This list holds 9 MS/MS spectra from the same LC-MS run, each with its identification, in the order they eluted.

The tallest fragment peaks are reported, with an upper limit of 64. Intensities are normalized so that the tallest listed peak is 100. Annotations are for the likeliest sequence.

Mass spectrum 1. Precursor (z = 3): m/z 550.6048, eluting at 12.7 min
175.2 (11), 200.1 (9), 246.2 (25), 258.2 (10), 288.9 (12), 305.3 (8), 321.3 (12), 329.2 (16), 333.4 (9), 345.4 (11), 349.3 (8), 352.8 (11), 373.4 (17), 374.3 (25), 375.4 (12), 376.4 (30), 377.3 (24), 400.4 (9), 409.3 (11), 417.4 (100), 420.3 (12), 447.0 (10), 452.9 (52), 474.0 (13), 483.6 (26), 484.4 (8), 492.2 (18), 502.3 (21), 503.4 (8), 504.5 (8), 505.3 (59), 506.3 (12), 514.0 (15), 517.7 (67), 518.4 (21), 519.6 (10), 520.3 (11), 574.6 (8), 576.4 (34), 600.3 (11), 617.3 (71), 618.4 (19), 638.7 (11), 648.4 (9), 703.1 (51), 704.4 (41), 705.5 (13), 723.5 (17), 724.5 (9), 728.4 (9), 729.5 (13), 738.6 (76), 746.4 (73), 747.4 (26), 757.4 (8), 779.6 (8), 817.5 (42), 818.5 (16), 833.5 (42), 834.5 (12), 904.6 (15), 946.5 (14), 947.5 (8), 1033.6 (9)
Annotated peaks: y1 +R 175.2 | y2 +A 246.2 | y3 +Q 374.3 | y4 +Q 502.3 | y5 +D 617.3 | y6 +E 746.4 | y7 +A 817.5 | y7++ 409.3 | y8 +E 946.5 | y8++ 474.0 | b1 +(+304.21)-A 376.4 | b2 +E 505.3 | b3 +A 576.4 | b4 +Q 704.4 | b5 +E 833.5 | b5++ 417.4 | b6 +A 904.6 | b6++ 452.9 | b7 +E 1033.6 | b7++ 517.7 | b10++ +DQQ 703.1 | b11++ +A 738.6 | y5-NH3 600.3 | y4 M+1 503.4 | b2 M+1 506.3 | y5 M+1 618.4 | b4 M+1 705.5 | y6 M+1 747.4 | y7 M+1 818.5 | b5 M+1 834.5 | y8 M+1 947.5
Ranking:
* (+304.21)-AEAQEAEDQQAR | high, 99%
Modified residues: an iTRAQ 8-plex tag on the N-terminus; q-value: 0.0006; Source protein: ProSAAS (Pcsk1n, Q9QXU9); Measured neutral mass: 1648.793 Da

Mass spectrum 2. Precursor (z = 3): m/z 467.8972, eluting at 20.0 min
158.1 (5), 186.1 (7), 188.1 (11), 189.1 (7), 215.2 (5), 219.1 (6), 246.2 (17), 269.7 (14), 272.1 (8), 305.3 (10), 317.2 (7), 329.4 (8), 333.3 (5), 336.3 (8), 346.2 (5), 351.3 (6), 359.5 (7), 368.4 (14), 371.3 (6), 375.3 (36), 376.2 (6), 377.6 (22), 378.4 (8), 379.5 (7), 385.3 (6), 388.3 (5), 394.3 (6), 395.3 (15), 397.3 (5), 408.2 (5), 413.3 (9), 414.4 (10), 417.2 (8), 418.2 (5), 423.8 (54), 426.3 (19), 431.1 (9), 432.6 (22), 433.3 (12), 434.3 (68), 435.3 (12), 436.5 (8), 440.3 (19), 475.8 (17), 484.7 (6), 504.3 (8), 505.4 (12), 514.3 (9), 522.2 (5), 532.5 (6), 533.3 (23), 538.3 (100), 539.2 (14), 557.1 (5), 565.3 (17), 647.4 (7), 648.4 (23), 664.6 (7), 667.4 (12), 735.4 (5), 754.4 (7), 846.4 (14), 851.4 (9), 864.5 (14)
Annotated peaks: y2 +AR 246.2 | y3 +E 375.3 | y4 +Y 538.3 | y4++ 269.7 | y5 +E 667.4 | y6 +S 754.4 | y6++ 377.6 | y8++ +VD 484.7 | b1 +(+304.21)-E 434.3 | b2 +V 533.3 | b3 +D 648.4 | b4 +S 735.4 | b4++ 368.4 | b5 +E 864.5 | b6++ +Y 514.3 | y1-NH3 158.1 | y7-H2O 851.4 | y7-H2O++ 426.3 | y8-H2O++ 475.8 | b5-H2O 846.4 | b5-H2O++ 423.8 | a2 or b6-H2O++ 505.4 | y3 M+1 376.2 | y4 M+1 539.2
Ranking:
* (+304.21)-EVDSEYEAR | high, 99%
Modified residues: an iTRAQ 8-plex tag on the N-terminus; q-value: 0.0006; Measured neutral mass: 1400.670 Da

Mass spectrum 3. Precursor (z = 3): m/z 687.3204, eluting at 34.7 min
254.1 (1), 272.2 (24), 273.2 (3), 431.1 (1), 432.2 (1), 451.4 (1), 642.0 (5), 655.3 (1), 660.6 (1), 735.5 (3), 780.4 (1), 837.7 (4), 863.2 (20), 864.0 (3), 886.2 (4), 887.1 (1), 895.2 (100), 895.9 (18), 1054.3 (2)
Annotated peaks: y2 +PR 272.2 | b4 735.5 | b8++ 642.0 | b11++ +FED 837.7 | b12++ +D 895.2
Ranking:
* (+304.21)-TTLDRM(+15.99)EDFEDDPR | fairly high, 90%
Modified residues: an iTRAQ 8-plex tag on the N-terminus and oxidation on M6; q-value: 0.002; Source protein: WD repeat domain 13 (Wdr13, G3V6Q3); Measured neutral mass: 2058.939 Da

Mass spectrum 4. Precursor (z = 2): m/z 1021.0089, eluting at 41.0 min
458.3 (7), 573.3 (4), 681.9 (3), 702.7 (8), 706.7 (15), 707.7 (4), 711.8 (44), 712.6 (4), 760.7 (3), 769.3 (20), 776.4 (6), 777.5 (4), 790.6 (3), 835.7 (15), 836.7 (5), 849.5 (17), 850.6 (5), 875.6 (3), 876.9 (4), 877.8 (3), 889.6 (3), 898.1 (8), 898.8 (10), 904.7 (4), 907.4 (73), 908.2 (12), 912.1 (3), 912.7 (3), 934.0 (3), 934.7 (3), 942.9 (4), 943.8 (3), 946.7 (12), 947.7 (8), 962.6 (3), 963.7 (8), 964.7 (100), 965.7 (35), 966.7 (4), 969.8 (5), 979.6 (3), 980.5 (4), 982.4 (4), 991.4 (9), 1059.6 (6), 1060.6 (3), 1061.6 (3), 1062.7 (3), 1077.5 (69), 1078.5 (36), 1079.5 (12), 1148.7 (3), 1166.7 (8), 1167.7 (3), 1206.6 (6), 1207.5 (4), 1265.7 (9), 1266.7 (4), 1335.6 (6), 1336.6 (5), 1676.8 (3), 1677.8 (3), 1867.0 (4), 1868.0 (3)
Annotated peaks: y3 +K(+304.21)VR 706.7 | y4 +E 835.7 | y7 +SDE 1166.7 | y8 +V 1265.7 | y9++ +R 711.8 | y10++ +D 769.3 | y12++ +FE 907.4 | b6 776.4 | b9 +VSD 1077.5 | b10 +E 1206.6 | b11 +E 1335.6 | b13 +K(+304.21)V 1867.0 | y5-H2O 946.7 | y6-NH3 1062.7 | y7-H2O 1148.7 | y9-H2O++ 702.7 | y12-H2O++ 898.1 | b9-H2O 1059.6 | y5 or y13++ 964.7 | y3 M+1 707.7 | b6 M+1 777.5 | y4 M+1 836.7 | b9 M+1 1078.5 | y7 M+1 1167.7 | b10 M+1 1207.5 | y8 M+1 1266.7 | b11 M+1 1336.6 | b13 M+1 1868.0
Ranking:
* (+42.01)-ADFEDRVSDEEK(+304.21)VR | high, 99%
Modified residues: acetylation on the N-terminus and an iTRAQ 8-plex tag on K12; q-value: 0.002; Measured neutral mass: 2040.003 Da

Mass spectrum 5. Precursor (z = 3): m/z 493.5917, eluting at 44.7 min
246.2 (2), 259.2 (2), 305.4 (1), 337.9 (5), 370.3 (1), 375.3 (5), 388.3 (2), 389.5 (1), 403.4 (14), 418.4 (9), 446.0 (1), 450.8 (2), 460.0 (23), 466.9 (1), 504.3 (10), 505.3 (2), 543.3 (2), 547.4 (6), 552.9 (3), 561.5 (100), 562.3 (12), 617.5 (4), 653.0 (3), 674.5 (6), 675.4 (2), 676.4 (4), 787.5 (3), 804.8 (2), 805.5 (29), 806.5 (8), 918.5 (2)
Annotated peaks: y2 +AR 246.2 | y3 +E 375.3 | y4 +E 504.3 | y5 +G 561.5 | y6 +L 674.5 | y6++ 337.9 | b1 +(+304.21)-I 418.4 | b2 +E 547.4 | b3 +E 676.4 | b4 +E 805.5 | b4++ 403.4 | b5 +L 918.5 | b5++ 460.0 | b7++ +GE 552.9 | b8++ +E 617.5 | b9++ +A 653.0 | y5-H2O 543.3 | b4-H2O 787.5 | y4 M+1 505.3 | y5 M+1 562.3 | y6 M+1 675.4 | b4 M+1 806.5
Ranking:
* (+304.21)-IEEELGEEAR | high, 99%
Modified residues: an iTRAQ 8-plex tag on the N-terminus; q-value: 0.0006; Source protein: Gamma-enolase (Eno2, P07323); Measured neutral mass: 1477.753 Da

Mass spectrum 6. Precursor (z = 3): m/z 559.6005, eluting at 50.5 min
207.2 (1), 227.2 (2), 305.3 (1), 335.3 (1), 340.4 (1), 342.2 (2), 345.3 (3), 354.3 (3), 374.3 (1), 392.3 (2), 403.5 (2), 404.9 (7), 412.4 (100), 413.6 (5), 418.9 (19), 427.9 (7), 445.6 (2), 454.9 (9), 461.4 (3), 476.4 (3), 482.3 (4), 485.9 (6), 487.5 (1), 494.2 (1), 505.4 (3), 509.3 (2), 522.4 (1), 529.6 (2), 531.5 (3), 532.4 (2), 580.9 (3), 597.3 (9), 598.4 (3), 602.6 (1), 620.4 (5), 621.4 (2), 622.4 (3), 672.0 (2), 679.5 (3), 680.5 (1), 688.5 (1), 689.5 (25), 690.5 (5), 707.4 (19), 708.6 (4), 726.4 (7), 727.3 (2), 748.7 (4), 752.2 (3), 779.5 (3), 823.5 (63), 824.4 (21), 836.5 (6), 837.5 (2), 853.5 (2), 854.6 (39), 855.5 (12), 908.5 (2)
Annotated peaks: y3 +FC(+57.02)R 482.3 | y4 +D 597.3 | y5 +E 726.4 | y6 +P 823.5 | y6++ 412.4 | y7++ +F 485.9 | b1 +(+304.21)-S 392.3 | b2 +L 505.4 | b3 +D 620.4 | b4 +S 707.4 | b5 +F 854.6 | b5++ 427.9 | b6++ +P 476.4 | b4-H2O 689.5 | b5-H2O 836.5 | b5-H2O++ 418.9 | b3 M+1 621.4 | b4-H2O M+1 690.5 | b4 M+1 708.6 | y5 M+1 727.3 | y6 M+1 824.4 | b5-H2O M+1 837.5 | b5 M+1 855.5
Ranking:
* (+304.21)-SLDSFPEDFC(+57.02)R | high, 99%
Modified residues: an iTRAQ 8-plex tag on the N-terminus and carbamidomethylation on C10; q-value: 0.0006; Source protein: N-terminal kinase-like protein (Scyl1, Q5M9F8); Measured neutral mass: 1675.780 Da

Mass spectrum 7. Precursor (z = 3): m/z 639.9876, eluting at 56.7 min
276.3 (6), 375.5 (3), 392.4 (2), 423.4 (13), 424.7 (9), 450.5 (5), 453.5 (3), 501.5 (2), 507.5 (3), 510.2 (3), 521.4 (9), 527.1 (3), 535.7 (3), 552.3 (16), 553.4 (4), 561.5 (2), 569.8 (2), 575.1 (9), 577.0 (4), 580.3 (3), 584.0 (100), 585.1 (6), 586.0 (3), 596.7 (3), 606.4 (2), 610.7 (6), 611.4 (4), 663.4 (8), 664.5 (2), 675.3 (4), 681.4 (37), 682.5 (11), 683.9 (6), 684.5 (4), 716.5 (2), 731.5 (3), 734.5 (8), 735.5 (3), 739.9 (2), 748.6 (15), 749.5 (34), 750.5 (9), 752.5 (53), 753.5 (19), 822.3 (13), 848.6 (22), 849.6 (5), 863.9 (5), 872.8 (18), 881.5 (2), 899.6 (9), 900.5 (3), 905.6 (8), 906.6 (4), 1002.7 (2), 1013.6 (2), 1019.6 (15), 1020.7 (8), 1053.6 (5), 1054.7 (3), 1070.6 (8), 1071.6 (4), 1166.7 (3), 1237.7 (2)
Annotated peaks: y2 +TR 276.3 | y3 +F 423.4 | y4 +E 552.3 | y5 +E 681.4 | y6 +A 752.5 | y7 +F 899.6 | y7++ 450.5 | y8 +N 1013.6 | y8++ 507.5 | y9 +G 1070.6 | b1 +(+304.21)-S 392.4 | b2 +E 521.4 | b4 +LD 749.5 | b5 +V 848.6 | b5++ 424.7 | b6 +G 905.6 | b7 +N 1019.6 | b8 +F 1166.7 | b8++ 584.0 | b9 +A 1237.7 | b11++ +EE 748.6 | b12++ +F 822.3 | b13++ +T 872.8 | y5-H2O 663.4 | y6-H2O 734.5 | y7-H2O 881.5 | y9-NH3 1053.6 | b4-H2O 731.5 | b8-H2O++ 575.1 | a3 606.4 | y4 M+1 553.4 | y5 M+1 682.5 | b4 M+1 750.5 | y6 M+1 753.5 | b5 M+1 849.6 | y7 M+1 900.5 | b6 M+1 906.6 | b7 M+1 1020.7 | y9-NH3 M+1 1054.7 | y9 M+1 1071.6
Ranking:
* (+304.21)-SELDVGNFAEEFTR | high, 99%
Modified residues: an iTRAQ 8-plex tag on the N-terminus; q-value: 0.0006; Source protein: Ribosomal protein S6 kinase (Rps6ka4, D3ZSB7); Measured neutral mass: 1916.941 Da

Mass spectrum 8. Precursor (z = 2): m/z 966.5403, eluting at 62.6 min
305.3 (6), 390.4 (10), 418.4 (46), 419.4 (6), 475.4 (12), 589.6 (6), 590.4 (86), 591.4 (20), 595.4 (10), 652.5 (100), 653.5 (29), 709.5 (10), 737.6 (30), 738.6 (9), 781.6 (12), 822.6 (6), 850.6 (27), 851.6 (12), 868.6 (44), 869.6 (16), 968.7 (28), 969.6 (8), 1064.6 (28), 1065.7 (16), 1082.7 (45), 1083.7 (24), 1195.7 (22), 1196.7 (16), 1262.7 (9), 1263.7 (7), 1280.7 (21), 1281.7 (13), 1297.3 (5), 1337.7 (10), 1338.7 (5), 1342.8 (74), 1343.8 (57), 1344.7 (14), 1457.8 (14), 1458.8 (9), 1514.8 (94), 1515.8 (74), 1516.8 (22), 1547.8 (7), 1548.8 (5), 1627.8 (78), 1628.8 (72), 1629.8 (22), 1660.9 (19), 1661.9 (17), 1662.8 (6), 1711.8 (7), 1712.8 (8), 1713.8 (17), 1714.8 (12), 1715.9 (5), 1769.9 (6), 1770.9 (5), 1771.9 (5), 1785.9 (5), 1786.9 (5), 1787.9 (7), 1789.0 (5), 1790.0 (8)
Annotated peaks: y5 595.4 | y6 +G 652.5 | y7 +E 781.6 | y8 +S 868.6 | y10 +DV 1082.7 | y11 +I 1195.7 | y12 +F 1342.8 | y13 +D 1457.8 | y14 +G 1514.8 | b1 +(+304.21)-I 418.4 | b2 +G 475.4 | b3 +D 590.4 | b4 +F 737.6 | b5 +I 850.6 | b9 1280.7 | b10 +G 1337.7 | b12 +PL 1547.8 | b13 +I 1660.9 | y11-H2O++ 589.6 | b9-H2O 1262.7 | a1 390.4 | a4 709.5 | a5 822.6 | b7 or y10-H2O 1064.6 | b1 M+1 419.4 | b3 M+1 591.4 | y6 M+1 653.5 | b4 M+1 738.6 | b5 M+1 851.6 | y8 M+1 869.6 | y10 M+1 1083.7 | y11 M+1 1196.7 | b9-H2O M+1 1263.7 | b9 M+1 1281.7 | b10 M+1 1338.7 | y12 M+1 1343.8 | y13 M+1 1458.8 | y14 M+1 1515.8 | b12 M+1 1548.8 | b13 M+1 1661.9
Ranking:
* (+304.21)-IGDFIDVSEGPLIPR | high, 99%
Modified residues: an iTRAQ 8-plex tag on the N-terminus; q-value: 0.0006; Source protein: Mitochondrial ribosomal protein L39 (Mrpl39, A0A8I6A9P7); Measured neutral mass: 1931.066 Da

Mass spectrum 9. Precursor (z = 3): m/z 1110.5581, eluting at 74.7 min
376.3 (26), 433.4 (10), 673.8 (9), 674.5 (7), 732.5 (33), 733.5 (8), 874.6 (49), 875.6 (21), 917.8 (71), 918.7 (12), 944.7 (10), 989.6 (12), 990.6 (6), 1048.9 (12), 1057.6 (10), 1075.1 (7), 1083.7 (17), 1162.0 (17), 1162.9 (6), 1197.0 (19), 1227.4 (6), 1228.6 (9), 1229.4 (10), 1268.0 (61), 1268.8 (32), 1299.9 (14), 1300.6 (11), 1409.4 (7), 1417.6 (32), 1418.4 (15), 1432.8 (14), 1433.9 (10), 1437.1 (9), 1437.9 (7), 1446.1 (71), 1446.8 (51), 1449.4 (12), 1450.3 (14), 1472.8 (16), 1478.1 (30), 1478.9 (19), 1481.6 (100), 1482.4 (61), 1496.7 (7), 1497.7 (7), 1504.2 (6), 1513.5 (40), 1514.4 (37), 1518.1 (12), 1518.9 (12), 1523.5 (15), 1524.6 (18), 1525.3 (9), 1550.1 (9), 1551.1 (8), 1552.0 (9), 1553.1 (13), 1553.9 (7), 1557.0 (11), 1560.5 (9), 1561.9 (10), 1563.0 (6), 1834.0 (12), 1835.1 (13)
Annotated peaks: y7 674.5 | y9 +TV 874.6 | y10 +D 989.6 | y13++ +TVR 673.8 | y17 1834.0 | y17++ 917.8 | y19++ +FD 1048.9 | y23++ 1299.9 | y26++ +PSD 1449.4 | y27++ +G 1478.1 | b1 +(+304.21)-A 376.3 | b2 +G 433.4 | b5 +PSD 732.5 | b11 1496.7 | b19++ 1228.6 | b26++ 1550.1 | y21++ or b18-H2O++ 1162.0 | b5 M+1 733.5 | y9 M+1 875.6 | b11 M+1 1497.7 | y17 M+1 1835.1
Ranking:
* (+304.21)-AGPSDM(+15.99)ELLFDVFLETVRDTVAGNAEGR | fairly high, 90%
Modified residues: an iTRAQ 8-plex tag on the N-terminus and oxidation on M6; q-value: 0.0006; Source protein: Multifunctional protein CAD (Cad, A0A8I5ZMM2); Measured neutral mass: 3328.652 Da

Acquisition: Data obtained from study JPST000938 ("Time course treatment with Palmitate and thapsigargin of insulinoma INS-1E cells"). Sample source (organism): Rattus rattus. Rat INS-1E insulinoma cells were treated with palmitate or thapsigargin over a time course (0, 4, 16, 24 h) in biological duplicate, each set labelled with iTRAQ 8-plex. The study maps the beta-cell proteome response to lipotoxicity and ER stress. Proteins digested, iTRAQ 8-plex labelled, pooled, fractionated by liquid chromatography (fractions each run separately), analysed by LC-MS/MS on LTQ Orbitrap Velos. Sample conditions: material: INS-1E insulinoma cells; strain: INS-1E. Proteolysis was carried out with trypsin. Precursors were fragmented using CID; instrument: LTQ Orbitrap Velos. Expect fragment mass errors of up to 0.5 m/z.